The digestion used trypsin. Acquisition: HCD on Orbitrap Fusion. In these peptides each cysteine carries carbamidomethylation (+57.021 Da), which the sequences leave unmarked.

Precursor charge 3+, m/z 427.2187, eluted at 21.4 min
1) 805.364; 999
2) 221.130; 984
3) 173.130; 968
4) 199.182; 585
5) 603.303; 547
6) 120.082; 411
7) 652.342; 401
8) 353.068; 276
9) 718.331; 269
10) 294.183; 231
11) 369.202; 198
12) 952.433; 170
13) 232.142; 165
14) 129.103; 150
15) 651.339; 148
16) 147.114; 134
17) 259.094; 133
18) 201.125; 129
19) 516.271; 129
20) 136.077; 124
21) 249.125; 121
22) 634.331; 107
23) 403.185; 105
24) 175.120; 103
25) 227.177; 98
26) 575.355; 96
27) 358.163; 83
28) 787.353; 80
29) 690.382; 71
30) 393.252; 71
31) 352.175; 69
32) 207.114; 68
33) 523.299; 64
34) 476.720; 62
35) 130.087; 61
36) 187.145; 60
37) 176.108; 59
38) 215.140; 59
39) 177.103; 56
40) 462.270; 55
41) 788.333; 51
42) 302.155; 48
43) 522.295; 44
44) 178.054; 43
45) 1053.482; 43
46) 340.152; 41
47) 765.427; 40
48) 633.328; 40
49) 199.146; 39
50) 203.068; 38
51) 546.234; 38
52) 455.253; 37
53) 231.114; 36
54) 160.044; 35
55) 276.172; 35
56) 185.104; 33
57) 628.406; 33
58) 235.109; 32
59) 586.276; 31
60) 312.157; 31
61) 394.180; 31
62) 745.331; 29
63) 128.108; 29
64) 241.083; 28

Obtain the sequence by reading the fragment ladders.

With m/z 427.2187 and charge 3+, the precursor has a neutral mass of 1278.634 Da.

Reading the y ions from the C-terminus, with water plus a proton (19.018) as the start:
y1 175.120: +156.102 = R
y2 232.142: +57.022 = G
y3 369.202: +137.060 = H
y4 516.271: +147.069 = F
y5 603.303: +87.032 = S
y6 718.331: +115.028 = D
y7 805.364: +87.033 = S
y8 952.433: +147.069 = F
y9 1053.482: +101.049 = T
Delta (MH+ - last y): 226.16 = a gap consistent with L/I + L/I

From these steps alone: [226.16 Da]TFSDSFHGR.

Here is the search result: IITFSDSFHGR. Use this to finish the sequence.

- II: calculated 226.168, observed 226.16
Calculated mass 1278.636 Da; observed 1278.634 Da.

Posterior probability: 99%
Peak annotations: 805.36 y7; 221.13 internal TF-CO; 199.18 a2; 603.30 y5; 120.08 immonium F; 718.33 y6; 369.20 y3; 952.43 y8; 232.14 y2; 516.27 y4; 249.13 internal TF; 403.19 y7++; 175.12 y1; 227.18 b2; 787.35 y7-H2O; 352.18 y3-NH3; 207.11 internal FS-CO; 476.72 y8++; 187.15 internal IT-CO; 215.14 internal IT; 788.33 y7-NH3; 302.16 y5++; 1053.48 y9; 203.07 internal SD; 231.11 internal TF-H2O; 185.10 y3++; 235.11 internal FS; 586.28 y5-NH3; 394.18 y7-H2O++